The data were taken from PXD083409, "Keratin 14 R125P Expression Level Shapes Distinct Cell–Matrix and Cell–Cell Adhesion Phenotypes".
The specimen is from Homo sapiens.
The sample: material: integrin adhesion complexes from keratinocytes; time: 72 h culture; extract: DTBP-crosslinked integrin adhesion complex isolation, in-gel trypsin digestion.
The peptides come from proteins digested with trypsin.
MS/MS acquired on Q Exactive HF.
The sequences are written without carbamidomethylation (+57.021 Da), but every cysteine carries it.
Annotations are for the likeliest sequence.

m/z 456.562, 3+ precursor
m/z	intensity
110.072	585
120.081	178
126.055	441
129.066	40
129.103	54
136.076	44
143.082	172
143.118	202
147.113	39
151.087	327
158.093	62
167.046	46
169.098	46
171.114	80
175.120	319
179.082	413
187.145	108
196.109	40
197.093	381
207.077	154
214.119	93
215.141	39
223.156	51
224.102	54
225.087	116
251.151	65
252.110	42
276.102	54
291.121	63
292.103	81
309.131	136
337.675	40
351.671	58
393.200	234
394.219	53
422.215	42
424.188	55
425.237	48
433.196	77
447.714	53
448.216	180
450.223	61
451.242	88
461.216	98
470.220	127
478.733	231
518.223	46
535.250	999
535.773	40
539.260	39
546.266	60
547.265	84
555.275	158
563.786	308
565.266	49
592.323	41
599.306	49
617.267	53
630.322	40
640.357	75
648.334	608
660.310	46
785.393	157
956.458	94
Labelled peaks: 175.120 = y1 +R | 448.216 = y4 +GSE | 535.250 = y5 +S | 648.334 = y6 +L | 785.393 = y7 +H | 393.200 = y7(2+) | 450.223 = y8(2+) +N | 956.458 = y9 +G | 478.733 = y9(2+) | 563.786 = y11(2+) +GL | 599.306 = y12(2+) +A | 158.093 = y1-17 | 518.223 = y5-17 | 630.322 = y6-18 | 470.220 = y9-17(2+) | 555.275 = y11-17(2+) | 224.102 = b2-18 | 225.087 = b2-17 | 351.671 = b7-18(2+) | 143.082 = a1 | 214.119 = a2 | 129.066 = int AG | 143.118 = int GL-28 | 171.114 = int GL | 223.156 = int HL-28 | 251.151 = int HL | 252.110 = int NH | 309.131 = int GNH | 422.215 = int LGNH | 110.072 = imm H
Possible identities: {"[+42.0106]-QAGLGNHLSGSER": "85%"}
Chemical formula: C55H90N20O21 | Backbone bonds with an ion: 9 of 12